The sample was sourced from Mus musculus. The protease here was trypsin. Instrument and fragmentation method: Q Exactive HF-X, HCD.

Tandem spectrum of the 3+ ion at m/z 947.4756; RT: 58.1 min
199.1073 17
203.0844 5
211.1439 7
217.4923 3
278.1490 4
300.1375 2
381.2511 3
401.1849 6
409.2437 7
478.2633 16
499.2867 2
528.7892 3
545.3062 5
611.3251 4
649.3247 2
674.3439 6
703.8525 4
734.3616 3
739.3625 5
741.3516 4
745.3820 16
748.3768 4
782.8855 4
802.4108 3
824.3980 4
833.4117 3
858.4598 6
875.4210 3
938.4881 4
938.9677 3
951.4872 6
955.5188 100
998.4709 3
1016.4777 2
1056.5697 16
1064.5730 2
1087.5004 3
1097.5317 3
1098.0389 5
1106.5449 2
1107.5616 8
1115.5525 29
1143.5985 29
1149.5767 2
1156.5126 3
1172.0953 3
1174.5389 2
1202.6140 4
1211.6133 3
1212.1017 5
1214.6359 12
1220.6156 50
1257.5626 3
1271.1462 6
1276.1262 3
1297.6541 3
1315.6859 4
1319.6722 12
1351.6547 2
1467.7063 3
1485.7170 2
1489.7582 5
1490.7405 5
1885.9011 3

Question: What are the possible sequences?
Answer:
1. MAPTPIPTRSPSDSSTASTPIAEQIER: very high, 99%

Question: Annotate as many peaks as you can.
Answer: [(199.1073, "internal PT"), (203.0844, "b2"), (211.1439, "internal PI"), (300.1375, "b3"), (401.1849, "b4"), (409.2437, "internal PTPI"), (478.2633, "y8(2+)"), (528.7892, "y9(2+)"), (545.3062, "y4"), (611.3251, "b6"), (674.3439, "y5"), (745.3820, "y6"), (858.4598, "y7"), (938.4881, "y8-17"), (955.5188, "y8"), (1056.5697, "y9"), (1106.5449, "y21-18(2+)"), (1115.5525, "y21(2+)"), (1143.5985, "y10"), (1172.0953, "y22(2+)"), (1211.6133, "y23-18(2+)"), (1212.1017, "y23-17(2+)"), (1214.6359, "y11"), (1220.6156, "y23(2+)"), (1271.1462, "y24(2+)"), (1315.6859, "y12"), (1319.6722, "y25(2+)"), (1351.6547, "b13"), (1489.7582, "y14"), (1885.9011, "b19")]

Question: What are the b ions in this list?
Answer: b2, b3, b4, b6, b13 and b19.

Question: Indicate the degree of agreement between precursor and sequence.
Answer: By calculation the m/z is 947.4747, which means an error of +1.0 ppm.